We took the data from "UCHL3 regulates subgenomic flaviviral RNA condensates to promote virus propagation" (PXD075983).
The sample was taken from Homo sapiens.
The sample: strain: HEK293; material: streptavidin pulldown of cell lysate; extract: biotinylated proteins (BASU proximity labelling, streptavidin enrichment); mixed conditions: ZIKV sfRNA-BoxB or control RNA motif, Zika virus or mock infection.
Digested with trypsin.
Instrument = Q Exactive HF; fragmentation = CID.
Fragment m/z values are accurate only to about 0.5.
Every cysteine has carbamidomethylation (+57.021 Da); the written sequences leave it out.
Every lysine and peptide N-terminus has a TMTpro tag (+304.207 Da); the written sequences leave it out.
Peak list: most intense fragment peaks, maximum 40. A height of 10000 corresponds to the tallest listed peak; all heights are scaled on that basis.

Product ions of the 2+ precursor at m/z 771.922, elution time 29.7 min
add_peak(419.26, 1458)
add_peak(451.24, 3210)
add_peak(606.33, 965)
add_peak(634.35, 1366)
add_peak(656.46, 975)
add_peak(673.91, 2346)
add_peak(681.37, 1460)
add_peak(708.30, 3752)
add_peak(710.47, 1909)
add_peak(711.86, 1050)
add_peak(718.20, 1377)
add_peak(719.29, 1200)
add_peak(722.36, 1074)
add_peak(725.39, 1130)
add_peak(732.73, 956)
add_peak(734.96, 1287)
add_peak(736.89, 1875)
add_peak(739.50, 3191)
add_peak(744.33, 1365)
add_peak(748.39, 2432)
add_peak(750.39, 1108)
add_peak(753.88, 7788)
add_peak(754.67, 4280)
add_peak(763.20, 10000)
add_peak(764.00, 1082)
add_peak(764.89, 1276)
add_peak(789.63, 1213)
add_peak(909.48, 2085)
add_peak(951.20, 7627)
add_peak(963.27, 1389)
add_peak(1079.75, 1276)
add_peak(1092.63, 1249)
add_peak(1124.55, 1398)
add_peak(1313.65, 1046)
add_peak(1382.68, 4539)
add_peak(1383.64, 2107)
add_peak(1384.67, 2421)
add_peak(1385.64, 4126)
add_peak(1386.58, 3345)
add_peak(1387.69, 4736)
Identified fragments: 763.20: parent-H2O++ | 451.24: y(1) | 748.39: b(4) | 909.48: y(5) | 681.37: y(3) | 419.26: b(1) | 1124.55: y(7) | 634.35: b(3) | 1092.63: b(7) | 606.33: a(3)
Candidate: NSQNNTEK (prob. 0.98)
Molecular formula: C51[13C]14H109N15[15N]4O23
Cleavages seen: 5 of 7
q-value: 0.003
Protein match: 1-phosphatidylinositol 3-phosphate 5-kinase (PIKFYVE, Q9Y2I7)
Precursor neutral mass: 1541.829 Da